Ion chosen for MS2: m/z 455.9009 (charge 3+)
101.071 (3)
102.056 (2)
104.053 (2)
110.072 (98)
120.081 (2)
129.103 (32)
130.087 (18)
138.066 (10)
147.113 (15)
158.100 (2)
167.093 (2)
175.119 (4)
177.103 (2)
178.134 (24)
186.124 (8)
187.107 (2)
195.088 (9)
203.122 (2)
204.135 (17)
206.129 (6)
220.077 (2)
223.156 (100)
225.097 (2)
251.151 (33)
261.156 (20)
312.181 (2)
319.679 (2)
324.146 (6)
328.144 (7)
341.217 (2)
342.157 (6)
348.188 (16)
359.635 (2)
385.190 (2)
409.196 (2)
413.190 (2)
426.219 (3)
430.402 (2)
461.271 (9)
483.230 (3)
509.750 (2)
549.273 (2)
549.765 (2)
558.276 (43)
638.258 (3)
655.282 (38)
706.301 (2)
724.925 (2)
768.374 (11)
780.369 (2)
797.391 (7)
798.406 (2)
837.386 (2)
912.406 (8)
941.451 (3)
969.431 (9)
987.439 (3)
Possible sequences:
* HIPGRGDGDISGGK	90%
Modifications: none
Chemical formula: C56H92N20O20
Theoretical neutral mass: 1364.6797 Da
Mass error: +0.9 ppm
Share of listed intensity explained: 67%
Taxon: Neurospora crassa
Fragment annotation: 110.072 = immonium H, 129.103 = y1-H2O, 130.087 = y1-NH3, 147.113 = y1, 186.124 = y2-H2O, 187.107 = y2-NH3, 204.135 = y2, 223.156 = a2, 251.151 = b2, 261.156 = y3, 348.188 = y4, 461.271 = y5, 483.230 = PGRGD internal, 549.273 = y12-H2O^2, 549.765 = y12-NH3^2, 558.276 = y12^2

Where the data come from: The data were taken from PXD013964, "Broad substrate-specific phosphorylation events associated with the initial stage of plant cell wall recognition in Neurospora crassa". Sample from Neurospora crassa. The study asks how Neurospora crassa changes protein phosphorylation in the first minutes after sensing plant cell wall-related sugars. Sucrose-grown wild-type mycelium was starved briefly, then shifted for 2 min to D-galacturonic acid plus L-rhamnose, D-glucose, D-xylose, cellobiose or glucomannodextrins, or kept for 1 h without carbon, with 4 biological replicates. Global proteome and IMAC-enriched phosphoproteome were measured label-free. Experimental condition: strain: FGSC 2489; genotype: wild type; medium: Vogel's salts, pre-grown on 2% sucrose; treatment: cellobiose; dose: 0.5%; time: 2 minute. Proteins were cut into peptides with trypsin. MS instrument: Q Exactive.